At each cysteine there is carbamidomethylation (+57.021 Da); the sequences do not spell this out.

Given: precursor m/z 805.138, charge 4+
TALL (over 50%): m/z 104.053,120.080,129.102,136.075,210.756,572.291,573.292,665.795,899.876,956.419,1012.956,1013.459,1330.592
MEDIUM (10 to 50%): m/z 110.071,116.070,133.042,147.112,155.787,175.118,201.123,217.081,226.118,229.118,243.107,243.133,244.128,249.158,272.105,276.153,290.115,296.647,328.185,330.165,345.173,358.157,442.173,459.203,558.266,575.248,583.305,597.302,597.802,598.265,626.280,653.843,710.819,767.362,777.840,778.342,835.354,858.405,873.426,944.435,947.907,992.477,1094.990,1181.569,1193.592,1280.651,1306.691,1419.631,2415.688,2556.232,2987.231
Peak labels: y16²⁺ 956.419; y17²⁺+i 1013.459; y15²⁺ 899.876; y11²⁺ 665.795; y11 1330.592; y17²⁺ 1012.956; F immonium 120.080; Y immonium 136.075; y5 598.265; y13²⁺+i 778.342; b6-H2O²⁺ 328.185; y1 175.118; H immonium 110.071; b3 345.173; b10 1193.592; y16-NH3²⁺ 947.907; y13²⁺ 777.840; b2-H2O 226.118; b2 244.128; b10²⁺+i 597.802; b10²⁺ 597.302; y14²⁺ 835.354; b11 1306.691; internal DEL 358.157; b11²⁺ 653.843; C(cam) immonium 133.042
Suggested sequence: KDTVTKDELYILEDSHPQCSFIGHNDR (fairly high)
PTMs: only the fixed ones; Chemical formula: C138H213N39O48S; Matched intensity: 47%; From protein: Fascin (LOC116297236, A0A6P8I187)

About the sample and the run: Taxonomy: Actinia fragacea. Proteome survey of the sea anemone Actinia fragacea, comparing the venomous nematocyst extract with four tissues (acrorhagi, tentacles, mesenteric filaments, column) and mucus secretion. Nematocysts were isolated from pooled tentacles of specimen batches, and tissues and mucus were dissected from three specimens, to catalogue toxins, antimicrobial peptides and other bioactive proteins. Sample details: extract: SDT buffer protein extract, trypsin digest. Digestion: trypsin. The mass spectrometer was Q Exactive HF.